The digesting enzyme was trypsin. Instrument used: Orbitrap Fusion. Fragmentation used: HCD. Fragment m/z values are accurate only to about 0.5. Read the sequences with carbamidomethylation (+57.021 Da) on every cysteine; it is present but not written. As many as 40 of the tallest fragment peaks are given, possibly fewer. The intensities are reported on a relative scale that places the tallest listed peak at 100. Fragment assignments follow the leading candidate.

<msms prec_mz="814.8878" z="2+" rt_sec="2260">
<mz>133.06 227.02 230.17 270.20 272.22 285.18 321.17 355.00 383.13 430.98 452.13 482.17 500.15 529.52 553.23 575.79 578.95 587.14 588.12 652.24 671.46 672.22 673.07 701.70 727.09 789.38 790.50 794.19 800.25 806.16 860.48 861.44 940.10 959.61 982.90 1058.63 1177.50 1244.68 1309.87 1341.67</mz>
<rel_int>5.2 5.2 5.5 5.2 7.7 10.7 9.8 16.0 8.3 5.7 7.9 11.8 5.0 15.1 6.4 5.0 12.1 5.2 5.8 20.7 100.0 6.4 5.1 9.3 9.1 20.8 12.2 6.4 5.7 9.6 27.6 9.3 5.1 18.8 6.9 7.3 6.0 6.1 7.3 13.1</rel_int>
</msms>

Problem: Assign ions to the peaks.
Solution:
m/z 270.20: b3-H2O
m/z 272.22: y3-NH3
m/z 430.98: y8++
m/z 452.13: y4
m/z 553.23: b6-H2O
m/z 652.24: y6 or b7-H2O
m/z 671.46: y13++
m/z 727.09: y14-H2O++
m/z 789.38: y7
m/z 790.50: y7 13C
m/z 806.16: precursor-H2O++
m/z 860.48: y8
m/z 861.44: y8 13C
m/z 959.61: y9
m/z 1058.63: y10
m/z 1177.50: b12
m/z 1244.68: y12
m/z 1341.67: y13

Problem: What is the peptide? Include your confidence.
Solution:
  ASEPADVVAHAEYGGR 99%

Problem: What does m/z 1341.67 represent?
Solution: For m/z 1341.67, the assignment is y13: the last 13 residues (PADVVAHAEYGGR), charge 1+.